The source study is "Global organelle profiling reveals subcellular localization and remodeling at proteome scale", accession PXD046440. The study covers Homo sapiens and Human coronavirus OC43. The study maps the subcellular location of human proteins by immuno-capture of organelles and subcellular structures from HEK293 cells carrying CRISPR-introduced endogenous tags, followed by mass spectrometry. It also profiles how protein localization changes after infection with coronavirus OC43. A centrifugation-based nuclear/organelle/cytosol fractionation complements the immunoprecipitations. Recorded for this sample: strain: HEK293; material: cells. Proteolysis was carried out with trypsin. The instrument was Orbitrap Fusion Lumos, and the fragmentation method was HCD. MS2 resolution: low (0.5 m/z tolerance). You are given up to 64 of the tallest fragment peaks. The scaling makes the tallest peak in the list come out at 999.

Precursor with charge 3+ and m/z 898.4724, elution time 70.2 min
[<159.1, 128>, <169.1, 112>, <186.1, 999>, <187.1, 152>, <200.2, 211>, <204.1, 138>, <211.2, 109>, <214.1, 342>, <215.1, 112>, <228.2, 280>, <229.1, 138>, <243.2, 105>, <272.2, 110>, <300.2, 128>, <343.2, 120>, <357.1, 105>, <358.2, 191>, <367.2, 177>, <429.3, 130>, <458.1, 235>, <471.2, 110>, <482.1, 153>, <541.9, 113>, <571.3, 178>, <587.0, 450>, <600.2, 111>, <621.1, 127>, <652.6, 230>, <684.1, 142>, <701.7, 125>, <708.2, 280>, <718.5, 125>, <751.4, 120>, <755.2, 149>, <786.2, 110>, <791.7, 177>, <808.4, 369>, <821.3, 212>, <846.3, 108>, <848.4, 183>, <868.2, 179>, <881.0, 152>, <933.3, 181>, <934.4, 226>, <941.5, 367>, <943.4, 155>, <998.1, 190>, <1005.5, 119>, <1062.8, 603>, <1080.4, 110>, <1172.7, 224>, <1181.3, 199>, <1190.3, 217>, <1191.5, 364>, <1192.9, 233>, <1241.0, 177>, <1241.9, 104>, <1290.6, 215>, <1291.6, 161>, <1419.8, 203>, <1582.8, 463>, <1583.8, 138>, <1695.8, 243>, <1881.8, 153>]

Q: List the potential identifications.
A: ELRPQALPPGLMVVEEIISSEEEK [99%]

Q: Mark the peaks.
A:
m/z 200.2: b3++
m/z 243.2: b2
m/z 587.0: b11++
m/z 621.1: y5
m/z 652.6: b12++
m/z 701.7: b13++
m/z 708.2: y6
m/z 751.4: b14++
m/z 808.4: b7
m/z 821.3: y7
m/z 846.3: y15++
m/z 934.4: y8
m/z 943.4: y17++
m/z 1080.4: b20++
m/z 1172.7: b11
m/z 1291.6: y11